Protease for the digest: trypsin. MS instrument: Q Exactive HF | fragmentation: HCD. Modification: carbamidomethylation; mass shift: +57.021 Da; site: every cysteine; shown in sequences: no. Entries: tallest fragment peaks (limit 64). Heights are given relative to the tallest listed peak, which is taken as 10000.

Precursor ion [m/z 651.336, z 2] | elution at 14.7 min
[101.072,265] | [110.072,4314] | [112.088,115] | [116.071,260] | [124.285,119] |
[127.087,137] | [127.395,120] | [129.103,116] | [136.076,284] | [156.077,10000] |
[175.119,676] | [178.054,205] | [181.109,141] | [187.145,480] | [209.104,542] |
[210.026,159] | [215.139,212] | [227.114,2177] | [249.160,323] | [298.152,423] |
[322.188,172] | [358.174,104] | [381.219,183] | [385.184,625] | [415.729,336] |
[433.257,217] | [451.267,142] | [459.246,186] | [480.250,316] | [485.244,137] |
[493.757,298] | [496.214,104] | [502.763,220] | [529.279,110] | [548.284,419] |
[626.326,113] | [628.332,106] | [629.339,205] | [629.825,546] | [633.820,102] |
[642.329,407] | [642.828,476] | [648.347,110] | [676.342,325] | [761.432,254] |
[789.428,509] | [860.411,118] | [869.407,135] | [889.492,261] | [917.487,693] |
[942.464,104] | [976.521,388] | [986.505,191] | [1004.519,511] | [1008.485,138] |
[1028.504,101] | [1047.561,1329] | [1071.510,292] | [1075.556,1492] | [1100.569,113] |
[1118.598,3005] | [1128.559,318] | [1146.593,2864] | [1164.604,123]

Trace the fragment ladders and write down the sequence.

Charge 2+ and m/z 651.336 put the neutral mass of the precursor at 1300.657 Da.

The y-ion series, read from the C-terminus, with a start of 19.018 (water plus a proton):
y1 156.077: +137.059 = H
y2 227.114: +71.037 = A
y3 298.152: +71.038 = A
y4 385.184: +87.032 = S
y6 626.326: +241.142 = a gap consistent with L/I + Q
y8 869.407: +243.081 = a gap consistent with D + Q, or E + N, or G + W
MH+ minus the last y ion: 432.26 = a gap of unknown composition

b series read N-terminus first; origin at a proton (1.007):
b? 433.257: +432.250 = a gap of unknown composition
b? 548.284: +115.027 = D
b? 676.342: +128.058 = Q
b? 789.428: +113.086 = L/I
b? 917.487: +128.059 = Q
b? 1004.519: +87.032 = S
b? 1075.556: +71.037 = A
b? 1146.593: +71.037 = A
Whole peptide (MH+, less water) minus the last b ion: 137.06 = H

These steps get as far as <gap 432.250>DQLQSAAH, leaving the gaps open. L = Leu or Ile.

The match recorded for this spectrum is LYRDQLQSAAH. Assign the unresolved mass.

Gap 432.250 -> LYR (432.249)
The whole peptide comes to 1300.652 Da, against 1300.657 measured.

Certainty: high, 99%
Fragment ions: [(101.072, "imm Q"), (110.072, "imm H"), (112.088, "imm R-NH3"), (136.076, "imm Y"), (156.077, "y1"), (209.104, "y2-H2O"), (227.114, "y2"), (249.160, "a2"), (298.152, "y3"), (358.174, "internal QSAA"), (385.184, "y4"), (433.257, "b3"), (459.246, "b7^2+"), (493.757, "b8-H2O^2+"), (496.214, "y5-NH3"), (502.763, "b8^2+"), (529.279, "b9-H2O^2+"), (548.284, "b4"), (626.326, "y6"), (642.329, "prec-H2O^2+"), (642.828, "prec-NH3^2+"), (648.347, "a5"), (676.342, "b5"), (761.432, "a6"), (789.428, "b6"), (869.407, "y8"), (889.492, "a7"), (917.487, "b7"), (976.521, "a8"), (986.505, "b8-H2O"), (1004.519, "b8"), (1008.485, "y9-NH3"), (1047.561, "a9"), (1075.556, "b9"), (1118.598, "a10"), (1146.593, "b10")]